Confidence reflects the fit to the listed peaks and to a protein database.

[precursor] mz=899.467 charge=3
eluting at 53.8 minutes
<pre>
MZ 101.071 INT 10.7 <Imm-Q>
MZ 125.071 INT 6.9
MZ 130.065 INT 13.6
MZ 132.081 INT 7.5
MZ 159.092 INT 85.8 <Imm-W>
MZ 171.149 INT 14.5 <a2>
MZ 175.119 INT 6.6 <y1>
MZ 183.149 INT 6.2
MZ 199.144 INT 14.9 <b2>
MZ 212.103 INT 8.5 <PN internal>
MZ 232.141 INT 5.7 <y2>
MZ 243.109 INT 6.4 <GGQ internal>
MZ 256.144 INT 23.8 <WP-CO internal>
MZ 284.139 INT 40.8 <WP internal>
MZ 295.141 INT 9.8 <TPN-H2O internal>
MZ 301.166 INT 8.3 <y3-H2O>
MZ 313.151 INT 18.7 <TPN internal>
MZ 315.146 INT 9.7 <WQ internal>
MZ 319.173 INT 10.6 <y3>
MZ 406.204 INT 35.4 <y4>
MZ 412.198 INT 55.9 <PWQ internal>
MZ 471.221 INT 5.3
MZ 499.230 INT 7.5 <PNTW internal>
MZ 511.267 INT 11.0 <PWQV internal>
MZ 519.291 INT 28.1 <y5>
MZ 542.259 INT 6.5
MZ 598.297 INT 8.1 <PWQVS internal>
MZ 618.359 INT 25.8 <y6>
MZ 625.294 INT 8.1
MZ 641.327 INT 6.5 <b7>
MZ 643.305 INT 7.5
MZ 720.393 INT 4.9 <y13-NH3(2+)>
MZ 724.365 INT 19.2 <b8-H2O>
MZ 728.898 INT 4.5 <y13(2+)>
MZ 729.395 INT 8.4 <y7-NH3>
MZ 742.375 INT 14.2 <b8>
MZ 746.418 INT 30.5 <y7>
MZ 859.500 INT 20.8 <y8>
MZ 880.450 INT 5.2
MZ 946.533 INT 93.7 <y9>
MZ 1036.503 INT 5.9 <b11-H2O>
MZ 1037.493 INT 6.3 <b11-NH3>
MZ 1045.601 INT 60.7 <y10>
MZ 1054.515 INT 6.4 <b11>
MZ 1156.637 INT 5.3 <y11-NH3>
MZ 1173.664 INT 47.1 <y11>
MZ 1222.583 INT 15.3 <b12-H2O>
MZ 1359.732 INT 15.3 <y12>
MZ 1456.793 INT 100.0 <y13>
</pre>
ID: VVGGQEATPNTWPWQVSLQVLSSGR
Confidence in the match: very strong
Mods: none
Backbone bonds with an ion: 17 of 24
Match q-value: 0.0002

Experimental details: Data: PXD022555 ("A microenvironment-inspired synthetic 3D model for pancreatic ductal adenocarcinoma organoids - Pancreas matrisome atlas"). Biological source: Mus musculus. Conditions of this sample: strain: C57BL/6; material: pancreas; health: normal; extract: extracellular matrix proteins. Enzyme used for proteolysis: trypsin. The instrument was Q Exactive HF-X.